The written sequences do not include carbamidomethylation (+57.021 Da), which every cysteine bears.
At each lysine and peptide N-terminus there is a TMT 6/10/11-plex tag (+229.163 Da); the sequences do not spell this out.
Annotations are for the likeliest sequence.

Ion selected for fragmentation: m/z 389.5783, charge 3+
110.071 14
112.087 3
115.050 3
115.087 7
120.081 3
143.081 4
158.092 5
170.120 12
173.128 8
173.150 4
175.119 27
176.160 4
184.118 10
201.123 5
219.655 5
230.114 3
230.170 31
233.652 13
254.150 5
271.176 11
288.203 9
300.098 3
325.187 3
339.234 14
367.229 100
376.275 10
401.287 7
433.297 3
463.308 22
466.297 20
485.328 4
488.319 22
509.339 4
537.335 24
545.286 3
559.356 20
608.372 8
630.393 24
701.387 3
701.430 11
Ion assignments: 175.119 y1, 288.203 y2, 401.287 y3, 488.319 y4, 559.356 y5, 630.393 y6, 701.430 y7, 367.229 b1, 184.118 b1^2+, 466.297 b2, 233.652 b2^2+, 537.335 b3, 608.372 b4, 158.092 y1-17, 271.176 y2-17, 339.234 a1, 509.339 a3, 115.087 AA-28 internal, 143.081 AA internal, 173.128 SL-28 internal, 201.123 SL internal, 230.114 AAS internal, 110.071 Imm-H, 112.087 Imm-R-17, 230.170 cleaved tag
Candidates, best first:
#1 HVAAASLIR 0.99
PTMs: only the fixed ones
Molecular formula: C49[13C]4H92N15[15N]O13
Theoretical neutral mass: 1165.7134 Da
Matched intensity: 82%
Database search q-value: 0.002
Protein match: Huntingtin (HTT, P42858)
Residues: 925-933
Species: Homo sapiens
Observed mass: 1165.713 Da
Residues whose order the peaks leave open: none

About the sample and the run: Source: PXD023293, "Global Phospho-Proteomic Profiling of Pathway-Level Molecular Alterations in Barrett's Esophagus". Origin (species): Homo sapiens. The sample: material: esophageal biopsy; multiplexed: Barrett's esophagus, paired adjacent normal and non-Barrett's control biopsies. Digestion of the proteins employed trypsin. Instrument: Q Exactive HF-X. Peaks come from MaxQuant's processed lists, in which most multiply charged fragments are given as 1+.